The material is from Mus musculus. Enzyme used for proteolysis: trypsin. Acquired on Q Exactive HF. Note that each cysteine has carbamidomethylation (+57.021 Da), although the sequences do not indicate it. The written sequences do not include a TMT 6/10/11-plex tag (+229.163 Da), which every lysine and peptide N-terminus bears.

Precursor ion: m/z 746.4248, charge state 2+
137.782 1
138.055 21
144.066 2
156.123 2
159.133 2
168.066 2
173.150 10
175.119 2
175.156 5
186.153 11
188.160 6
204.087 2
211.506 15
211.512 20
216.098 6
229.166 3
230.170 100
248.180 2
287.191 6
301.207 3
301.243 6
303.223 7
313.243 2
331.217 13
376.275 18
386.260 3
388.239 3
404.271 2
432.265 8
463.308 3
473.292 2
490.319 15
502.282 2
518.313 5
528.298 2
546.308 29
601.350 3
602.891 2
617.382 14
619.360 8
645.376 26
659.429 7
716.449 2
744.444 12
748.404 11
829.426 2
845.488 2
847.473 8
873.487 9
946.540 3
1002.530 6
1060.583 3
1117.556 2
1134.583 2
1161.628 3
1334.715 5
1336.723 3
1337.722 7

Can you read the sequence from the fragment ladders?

Precursor: m/z 746.4248; charge: 2+; neutral mass: 1490.835 Da.

y ions: C-terminus first, starting mass water plus a proton (19.018):
y1 376.275: +357.257 = K(+229.16)
y2 490.319: +114.044 = N
y3 619.360: +129.041 = E
y4 748.404: +129.044 = E
y5 847.473: +99.069 = V
y6 946.540: +99.067 = V
y7 1060.583: +114.043 = N
y8 1161.628: +101.045 = T
Final y -> MH+: 330.21 = T with the terminal +229.16

Reading from the N-terminal end, the b series starts at a proton (1.007):
b1 331.217: +330.210 = T with the terminal +229.16
b2 432.265: +101.048 = T
b3 546.308: +114.043 = N
b4 645.376: +99.068 = V
b5 744.444: +99.068 = V
b6 873.487: +129.043 = E
b7 1002.530: +129.043 = E
What remains between the final b ion and the whole peptide (MH+, less water)? 471.30 = a mass that would fit K(+229.16) + N

With a calculated mass of 1490.835 Da, TTNVVEENK is the matched peptide.

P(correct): 99%
Peak labels: 216.098 -> internal TN, 230.170 -> cleaved tag, 303.223 -> a1, 331.217 -> b1, 376.275 -> y1, 404.271 -> a2, 432.265 -> b2, 473.292 -> y2-NH3, 490.319 -> y2, 518.313 -> a3, 528.298 -> b3-H2O, 546.308 -> b3, 601.350 -> y3-H2O, 617.382 -> a4, 619.360 -> y3, 645.376 -> b4, 716.449 -> a5, 744.444 -> b5, 748.404 -> y4, 845.488 -> a6, 847.473 -> y5, 873.487 -> b6, 946.540 -> y6, 1002.530 -> b7, 1060.583 -> y7, 1161.628 -> y8